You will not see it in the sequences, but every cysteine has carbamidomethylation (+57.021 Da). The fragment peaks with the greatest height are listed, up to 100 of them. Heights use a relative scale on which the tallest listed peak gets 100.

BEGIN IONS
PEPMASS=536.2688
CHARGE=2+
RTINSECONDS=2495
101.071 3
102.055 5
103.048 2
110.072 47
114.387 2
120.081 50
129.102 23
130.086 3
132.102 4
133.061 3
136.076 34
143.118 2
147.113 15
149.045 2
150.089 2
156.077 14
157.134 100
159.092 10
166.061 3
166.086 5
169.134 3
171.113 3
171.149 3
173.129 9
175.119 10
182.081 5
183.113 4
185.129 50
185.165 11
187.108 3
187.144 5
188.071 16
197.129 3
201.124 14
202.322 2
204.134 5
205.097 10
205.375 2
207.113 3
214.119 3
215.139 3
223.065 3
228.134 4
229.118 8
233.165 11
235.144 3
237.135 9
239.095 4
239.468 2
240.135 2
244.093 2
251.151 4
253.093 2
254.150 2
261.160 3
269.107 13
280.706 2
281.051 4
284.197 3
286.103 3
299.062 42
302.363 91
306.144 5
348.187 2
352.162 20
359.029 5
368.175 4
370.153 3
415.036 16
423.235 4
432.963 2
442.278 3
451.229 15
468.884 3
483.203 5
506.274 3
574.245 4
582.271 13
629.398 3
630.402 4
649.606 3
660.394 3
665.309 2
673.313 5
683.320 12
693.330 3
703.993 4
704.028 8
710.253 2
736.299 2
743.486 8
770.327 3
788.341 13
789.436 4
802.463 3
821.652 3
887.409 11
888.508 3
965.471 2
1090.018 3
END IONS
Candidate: ALVDVHMTW, highly likely, 85%
Elemental formula: C49H74N12O13S | Precursor mass error: +1.1 ppm | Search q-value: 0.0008 | Protein match: NADH-quinone oxidoreductase subunit N (nuoN, A0AAN5T016) | Residues: 411-419 | Precursor neutral mass: 1070.523 Da | Cleavage: one end was not made by the enzyme | Order not shown by the fragments: A1-L2, H6-M7
Matched peaks:
Imm-H: 110.07
a2: 157.13
Imm-W: 159.09
b2: 185.13
y1: 205.10
b3: 284.20
y2: 306.14
internal DVH: 352.16
internal VHM: 368.18
internal HMT: 370.15
internal VDVH: 451.23
internal DVHM: 483.20
y4: 574.25
y5: 673.31
y6-H2O: 770.33
y6: 788.34
y7: 887.41

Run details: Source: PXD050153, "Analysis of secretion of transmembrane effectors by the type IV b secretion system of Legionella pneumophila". The analysed material came from Legionella pneumophila. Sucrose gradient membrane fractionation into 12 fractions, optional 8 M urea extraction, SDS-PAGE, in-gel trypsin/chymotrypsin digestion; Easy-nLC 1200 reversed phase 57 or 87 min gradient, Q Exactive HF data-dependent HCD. Proteins were proteolysed with trypsin. The fragmentation method was HCD.